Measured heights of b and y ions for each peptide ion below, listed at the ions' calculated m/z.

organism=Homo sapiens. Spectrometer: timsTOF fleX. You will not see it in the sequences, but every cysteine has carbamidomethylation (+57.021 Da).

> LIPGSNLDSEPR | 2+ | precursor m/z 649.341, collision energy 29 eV
BEGIN PEAKS
227.175|422 = b2+
272.172|772 = y2+
488.246|999 = y4+
603.273|382 = y5+
716.357|487 = y6+
830.400|390 = y7+
917.432|593 = y8+
974.454|374 = y9+
1071.506|885 = y10+
END PEAKS

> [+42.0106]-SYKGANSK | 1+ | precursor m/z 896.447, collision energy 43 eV
BEGIN PEAKS
234.145|999 = y2+
348.188|717 = y3+
419.225|694 = y4+
549.267|505 = b5+
663.310|729 = b6+
750.342|681 = b7+
END PEAKS

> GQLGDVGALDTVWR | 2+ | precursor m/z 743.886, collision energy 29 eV
BEGIN PEAKS
361.198|323 = y2+
460.267|456 = y3+
471.220|456 = b5+
561.314|243 = y4+
570.288|768 = b6+
676.341|999 = y5+
789.425|404 = y6+
811.431|502 = b9+
860.462|237 = y7+
917.484|624 = y8+
926.458|283 = b10+
1016.552|237 = y9+
1126.574|323 = b12+
1131.579|341 = y10+
1188.601|583 = y11+
1301.685|294 = y12+
1312.653|202 = b13+
END PEAKS

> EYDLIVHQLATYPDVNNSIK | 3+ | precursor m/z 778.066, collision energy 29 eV
BEGIN PEAKS
443.735|999 = y8++
521.224|575 = b4+
525.267|345 = y9++
634.308|424 = b5+
642.335|618 = b11++
674.383|625 = y6+
723.867|597 = b12++
733.377|424 = b6+
772.393|791 = b13++
789.410|288 = y7+
849.944|402 = y15++
886.463|625 = y8+
998.494|201 = b8+
1020.542|633 = y18++
1049.526|460 = y9+
1093.542|338 = b19++
1111.578|273 = b9+
1150.574|172 = y10+
1283.663|230 = b11+
1446.726|331 = b12+
END PEAKS

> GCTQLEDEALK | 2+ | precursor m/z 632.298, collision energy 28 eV
BEGIN PEAKS
319.107|846 = b3+
447.166|449 = b4+
460.277|999 = y4+
575.304|520 = y5+
704.346|520 = y6+
804.319|235 = b7+
817.430|591 = y7+
933.362|571 = b8+
945.489|92 = y8+
1004.399|469 = b9+
1046.536|122 = y9+
END PEAKS

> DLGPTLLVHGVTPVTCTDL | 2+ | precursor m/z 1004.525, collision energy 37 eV
BEGIN PEAKS
508.207|532 = y4+
597.324|636 = b6+
609.255|843 = y5+
710.408|999 = b7+
805.376|986 = y7+
809.477|804 = b8+
906.424|649 = y8+
946.536|363 = b9+
1005.492|818 = y9+
1062.514|117 = y10+
1102.625|818 = b11+
1203.673|558 = b12+
1399.794|623 = b14+
END PEAKS

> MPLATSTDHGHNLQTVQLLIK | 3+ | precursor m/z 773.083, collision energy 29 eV
BEGIN PEAKS
342.185|654 = b3+
413.222|543 = b4+
514.269|500 = b5+
585.366|404 = y10++
653.896|573 = y11++
682.406|382 = y12++
688.325|448 = b13++
713.492|345 = y6+
750.936|566 = y13++
752.354|771 = b14++
814.540|264 = y7+
858.973|838 = y15++
916.441|294 = b17++
942.598|485 = y8+
953.013|426 = y17++
972.983|375 = b18++
988.532|999 = y18++
1045.074|448 = y19++
1055.682|66 = y9+
1086.068|463 = b20++
1093.600|301 = y20++
1169.725|242 = y10+
END PEAKS

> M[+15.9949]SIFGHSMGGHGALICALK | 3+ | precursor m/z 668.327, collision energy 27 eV
BEGIN PEAKS
491.265|459 = y4+
552.249|445 = b5+
579.745|630 = b11++
689.308|280 = b6+
717.433|712 = y6+
726.366|506 = y14++
788.470|335 = y7+
828.411|999 = y16++
836.873|370 = b16++
845.491|459 = y8+
872.392|383 = b17++
1158.482|404 = b11+
END PEAKS

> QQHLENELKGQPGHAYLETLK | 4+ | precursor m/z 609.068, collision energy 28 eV
BEGIN PEAKS
361.245|999 = y3+
603.371|732 = y5+
721.394|915 = y13++
766.435|492 = y6+
837.472|422 = y7+
879.396|774 = b7+
END PEAKS

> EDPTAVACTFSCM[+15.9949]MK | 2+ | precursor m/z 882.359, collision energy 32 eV
BEGIN PEAKS
585.219|582 = y4+
613.283|637 = b6+
672.251|425 = y5+
684.320|205 = b7+
920.367|488 = y7+
945.398|157 = b9+
1151.435|999 = y9+
1179.499|425 = b11+
END PEAKS